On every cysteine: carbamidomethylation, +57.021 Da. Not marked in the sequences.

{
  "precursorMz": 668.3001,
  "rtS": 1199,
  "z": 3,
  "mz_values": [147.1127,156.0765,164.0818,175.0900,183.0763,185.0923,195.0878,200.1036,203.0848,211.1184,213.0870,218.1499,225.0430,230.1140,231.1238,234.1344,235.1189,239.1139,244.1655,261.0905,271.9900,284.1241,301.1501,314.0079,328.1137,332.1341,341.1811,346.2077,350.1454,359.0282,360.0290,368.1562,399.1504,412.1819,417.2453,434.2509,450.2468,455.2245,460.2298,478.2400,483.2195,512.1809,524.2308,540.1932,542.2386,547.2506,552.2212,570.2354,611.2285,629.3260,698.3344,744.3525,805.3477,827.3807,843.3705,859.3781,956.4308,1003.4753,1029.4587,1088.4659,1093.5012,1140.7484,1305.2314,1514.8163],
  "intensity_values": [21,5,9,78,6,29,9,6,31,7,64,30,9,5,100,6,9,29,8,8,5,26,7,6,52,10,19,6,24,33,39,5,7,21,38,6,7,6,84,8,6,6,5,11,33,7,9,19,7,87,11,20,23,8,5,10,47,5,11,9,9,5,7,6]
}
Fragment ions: y1+ = 147.1127, a2+ = 175.0900, b2+ = 203.0848, y2+ = 218.1499, int(PDA) = 284.1241, int(PDD) = 328.1137, int(PDK) = 341.1811, y3+ = 346.2077, int(HPD) = 350.1454, int(ETH) = 368.1562, int(DPDA) = 399.1504, int(PDAQ) = 412.1819, y4+ = 417.2453, int(HPDK) = 478.2400, int(PDAQA) = 483.2195, int(PDDPD) = 540.1932, a5+ = 542.2386, y10++ = 547.2506, b5-H2O+ = 552.2212, b5+ = 570.2354, int(PDDPDA) = 611.2285, y6+ = 629.3260, y7+ = 744.3525, y15-H2O++ = 827.3807, y8+ = 859.3781, y9+ = 956.4308, b9-H2O+ = 1029.4587
Top candidate: AMETHPDKHPDDPDAQAK
Chance of being right: 0.99
Other candidates: none
PTMs: none
Molecular formula: C83H127N25O31S
Calculated mass: 2001.8851 Da
Error: -3.3 ppm
Bond coverage: 11 of 17
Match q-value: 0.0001
Order taken from the database: A1-M2, E3-H5, P6-K8, P13-D14

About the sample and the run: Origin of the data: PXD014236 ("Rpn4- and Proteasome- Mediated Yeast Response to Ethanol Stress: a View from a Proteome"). The sample is from Saccharomyces cerevisiae. For digestion, trypsin was used. Data acquired on Q Exactive HF.